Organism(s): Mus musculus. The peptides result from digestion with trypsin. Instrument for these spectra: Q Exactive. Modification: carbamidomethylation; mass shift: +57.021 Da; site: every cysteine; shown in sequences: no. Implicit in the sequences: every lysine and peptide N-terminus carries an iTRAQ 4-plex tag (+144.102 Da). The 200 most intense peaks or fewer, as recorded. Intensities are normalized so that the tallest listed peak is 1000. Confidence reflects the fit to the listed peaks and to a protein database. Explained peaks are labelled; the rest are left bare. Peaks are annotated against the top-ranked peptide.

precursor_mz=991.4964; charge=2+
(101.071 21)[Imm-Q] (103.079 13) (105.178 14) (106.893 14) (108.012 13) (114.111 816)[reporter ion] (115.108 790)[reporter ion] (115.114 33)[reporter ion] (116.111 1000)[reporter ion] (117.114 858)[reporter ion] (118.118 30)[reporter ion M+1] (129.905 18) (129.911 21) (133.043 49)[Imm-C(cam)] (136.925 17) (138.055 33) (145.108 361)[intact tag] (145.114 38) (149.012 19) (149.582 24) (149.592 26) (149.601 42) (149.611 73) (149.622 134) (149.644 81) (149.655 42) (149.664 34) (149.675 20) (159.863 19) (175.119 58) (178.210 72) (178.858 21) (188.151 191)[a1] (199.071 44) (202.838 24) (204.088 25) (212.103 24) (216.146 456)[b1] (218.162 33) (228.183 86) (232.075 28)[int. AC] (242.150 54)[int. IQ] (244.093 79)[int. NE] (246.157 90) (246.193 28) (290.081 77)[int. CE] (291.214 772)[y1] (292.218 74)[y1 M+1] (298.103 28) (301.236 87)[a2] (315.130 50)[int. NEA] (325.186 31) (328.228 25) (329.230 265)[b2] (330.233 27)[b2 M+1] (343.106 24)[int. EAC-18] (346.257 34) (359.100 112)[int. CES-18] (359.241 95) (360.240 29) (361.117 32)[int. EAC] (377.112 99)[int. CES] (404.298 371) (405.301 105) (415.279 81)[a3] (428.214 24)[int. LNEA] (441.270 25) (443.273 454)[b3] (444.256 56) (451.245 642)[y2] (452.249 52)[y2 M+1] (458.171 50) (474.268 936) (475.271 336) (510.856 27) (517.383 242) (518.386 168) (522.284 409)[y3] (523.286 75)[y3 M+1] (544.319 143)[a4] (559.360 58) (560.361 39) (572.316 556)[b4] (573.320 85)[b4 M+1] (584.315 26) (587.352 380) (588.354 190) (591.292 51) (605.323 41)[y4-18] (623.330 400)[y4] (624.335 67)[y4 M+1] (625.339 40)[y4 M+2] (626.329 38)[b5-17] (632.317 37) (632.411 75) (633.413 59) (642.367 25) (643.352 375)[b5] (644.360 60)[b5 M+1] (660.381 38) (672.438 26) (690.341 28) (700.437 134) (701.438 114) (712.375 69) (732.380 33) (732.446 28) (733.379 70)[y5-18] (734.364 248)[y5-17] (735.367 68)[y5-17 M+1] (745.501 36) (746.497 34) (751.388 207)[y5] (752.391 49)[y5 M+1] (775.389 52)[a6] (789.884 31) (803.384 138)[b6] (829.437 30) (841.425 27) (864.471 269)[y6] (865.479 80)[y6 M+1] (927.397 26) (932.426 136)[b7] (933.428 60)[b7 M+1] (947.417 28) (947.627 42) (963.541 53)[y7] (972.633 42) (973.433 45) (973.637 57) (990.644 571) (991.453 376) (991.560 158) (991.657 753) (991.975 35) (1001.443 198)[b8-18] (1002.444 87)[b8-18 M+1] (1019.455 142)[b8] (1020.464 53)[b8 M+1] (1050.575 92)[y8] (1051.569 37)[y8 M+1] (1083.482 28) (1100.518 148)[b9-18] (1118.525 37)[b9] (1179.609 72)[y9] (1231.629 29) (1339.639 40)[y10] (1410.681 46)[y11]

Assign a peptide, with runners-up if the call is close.
ALNEACESVIQTACK (99%)

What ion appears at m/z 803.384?
Identity of m/z 803.384: b6 - the first 6 residues (ALNEAC), charge 1+.

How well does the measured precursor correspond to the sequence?
Since the calculated m/z is 991.4999, the error works out to -3.5 ppm.

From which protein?
Golgi apparatus protein 1 (Glg1, Q61543), residues 498 to 512.